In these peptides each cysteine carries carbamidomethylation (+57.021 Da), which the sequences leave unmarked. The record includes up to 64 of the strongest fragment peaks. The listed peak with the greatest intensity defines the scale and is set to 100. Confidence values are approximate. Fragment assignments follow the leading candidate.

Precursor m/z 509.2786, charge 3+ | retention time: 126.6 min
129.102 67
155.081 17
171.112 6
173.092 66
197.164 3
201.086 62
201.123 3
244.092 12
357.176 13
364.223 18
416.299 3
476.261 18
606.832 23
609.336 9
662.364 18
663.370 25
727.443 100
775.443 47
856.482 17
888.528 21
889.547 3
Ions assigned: 129.10 [y1-H2O] | 171.11 [int(LG)] | 173.09 [a2] | 201.09 [b2] | 244.09 [int(GAD)] | 357.18 [int(LGAD)] | 364.22 [y6(2+)] | 416.30 [y3] | 606.83 [y11(2+)] | 663.37 [y12(2+)] | 727.44 [y6] | 856.48 [y7]
Best match: AELGADLEPVDRLK
Est. probability: 0.90
Elemental formula: C66H112N18O23
Monoisotopic mass: 1524.8148 Da
Precursor mass error: -0.5 ppm
Share of listed intensity explained: 75%
Cleavages seen: 5 of 13
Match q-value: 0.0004
Stretches of unproven order: A1-E2, G4-L7, P9-D11, R12-K14

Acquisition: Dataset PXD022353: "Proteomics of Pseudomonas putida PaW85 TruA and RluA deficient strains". Sample origin: Pseudomonas putida KT2440. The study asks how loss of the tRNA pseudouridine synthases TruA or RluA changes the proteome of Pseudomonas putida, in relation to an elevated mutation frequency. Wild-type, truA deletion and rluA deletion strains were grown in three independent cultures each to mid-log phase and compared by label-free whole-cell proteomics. Conditions of this sample: strain: PaW85 (KT2440 isogenic); material: whole cells; genotype: truA deletion; medium: M9 glucose + casamino acids; time: mid-log phase. The peptides result from digestion with trypsin. MS instrument: LTQ Orbitrap XL.